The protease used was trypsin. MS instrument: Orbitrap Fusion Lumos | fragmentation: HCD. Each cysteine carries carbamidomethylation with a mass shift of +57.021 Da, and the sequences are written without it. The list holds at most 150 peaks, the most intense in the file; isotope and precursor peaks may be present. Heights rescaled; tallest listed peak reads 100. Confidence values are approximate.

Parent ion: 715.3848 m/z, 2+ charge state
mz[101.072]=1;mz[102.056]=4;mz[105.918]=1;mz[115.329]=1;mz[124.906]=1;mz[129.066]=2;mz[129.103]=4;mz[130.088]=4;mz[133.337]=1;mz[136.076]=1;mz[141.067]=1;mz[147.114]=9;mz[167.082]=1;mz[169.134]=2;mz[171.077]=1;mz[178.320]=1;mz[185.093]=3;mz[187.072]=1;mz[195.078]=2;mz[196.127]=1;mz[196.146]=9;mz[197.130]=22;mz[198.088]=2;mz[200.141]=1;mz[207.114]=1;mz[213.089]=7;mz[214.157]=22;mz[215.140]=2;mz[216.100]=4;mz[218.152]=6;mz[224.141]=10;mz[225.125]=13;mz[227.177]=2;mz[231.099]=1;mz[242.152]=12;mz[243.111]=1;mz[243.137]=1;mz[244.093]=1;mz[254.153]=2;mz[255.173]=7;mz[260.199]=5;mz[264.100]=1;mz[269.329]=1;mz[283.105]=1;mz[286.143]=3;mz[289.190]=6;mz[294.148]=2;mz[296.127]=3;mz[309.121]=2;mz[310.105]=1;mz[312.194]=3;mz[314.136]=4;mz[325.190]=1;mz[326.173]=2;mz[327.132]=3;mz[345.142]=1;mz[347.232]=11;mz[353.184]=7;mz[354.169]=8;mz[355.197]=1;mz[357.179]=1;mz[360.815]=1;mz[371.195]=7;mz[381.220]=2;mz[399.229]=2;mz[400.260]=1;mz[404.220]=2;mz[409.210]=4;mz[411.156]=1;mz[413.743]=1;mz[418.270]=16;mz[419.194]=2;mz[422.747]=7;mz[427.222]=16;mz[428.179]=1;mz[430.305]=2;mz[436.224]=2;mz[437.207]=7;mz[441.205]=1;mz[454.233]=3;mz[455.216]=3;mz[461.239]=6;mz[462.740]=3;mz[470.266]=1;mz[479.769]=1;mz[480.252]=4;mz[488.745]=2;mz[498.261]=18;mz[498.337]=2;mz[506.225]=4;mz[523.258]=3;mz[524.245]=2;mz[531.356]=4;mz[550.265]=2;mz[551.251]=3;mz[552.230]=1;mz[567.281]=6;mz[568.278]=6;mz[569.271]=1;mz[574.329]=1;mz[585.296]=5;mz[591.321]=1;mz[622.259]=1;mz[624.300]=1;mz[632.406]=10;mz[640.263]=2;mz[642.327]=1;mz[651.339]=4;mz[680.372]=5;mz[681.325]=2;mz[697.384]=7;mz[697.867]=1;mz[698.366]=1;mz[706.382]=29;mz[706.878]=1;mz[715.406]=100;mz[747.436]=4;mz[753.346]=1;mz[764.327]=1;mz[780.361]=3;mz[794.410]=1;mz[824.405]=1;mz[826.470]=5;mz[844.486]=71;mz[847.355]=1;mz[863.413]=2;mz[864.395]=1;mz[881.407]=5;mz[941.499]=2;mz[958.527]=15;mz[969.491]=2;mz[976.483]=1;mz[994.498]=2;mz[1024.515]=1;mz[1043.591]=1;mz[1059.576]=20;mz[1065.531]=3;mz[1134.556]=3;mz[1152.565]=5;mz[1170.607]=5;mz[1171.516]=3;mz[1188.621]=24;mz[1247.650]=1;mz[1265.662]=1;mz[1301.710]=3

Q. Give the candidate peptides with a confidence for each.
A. QLETNPDTIASIK (prob. 99%)

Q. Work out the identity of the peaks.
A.
mz,ion
147.11,y1
260.20,y2
347.23,y3
418.27,y4
531.36,y5
632.41,y6
747.44,y7
844.49,y8
422.75,y8^2
958.53,y9
479.77,y9^2
1059.58,y10
1188.62,y11
1301.71,y12
242.15,b2
371.20,b3
129.10,y1-18
130.09,y1-17
400.26,y4-18
826.47,y8-18
413.74,y8-18^2
941.50,y9-17
1170.61,y11-18
224.14,b2-18
225.13,b2-17
353.18,b3-18
354.17,b3-17
454.23,b4-18
455.22,b4-17
568.28,b5-18
780.36,b7-18
881.41,b8-18
994.50,b9-18
1065.53,b10-18
1152.57,b11-18
101.07,a1
214.16,a2
706.38,parent-18^2
185.09,internal-PD-28
197.13,internal-TI-18
198.09,internal-TN-18
213.09,internal-PD
215.14,internal-TI
216.10,internal-TN
231.10,internal-ET
243.14,internal-LE
296.13,internal-PDT-18
314.14,internal-PDT
327.13,internal-NPD
345.14,internal-ETN
427.22,internal-PDTI
428.18,internal-TNPD
498.26,internal-PDTIA
585.30,internal-PDTIAS
102.06,immonium E
706.88,parent-18^2 13C

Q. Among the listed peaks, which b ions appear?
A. b2 and b3.

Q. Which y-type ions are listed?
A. y1, y2, y3, y4, y5, y6, y7, y8, y9, y10, y11 and y12.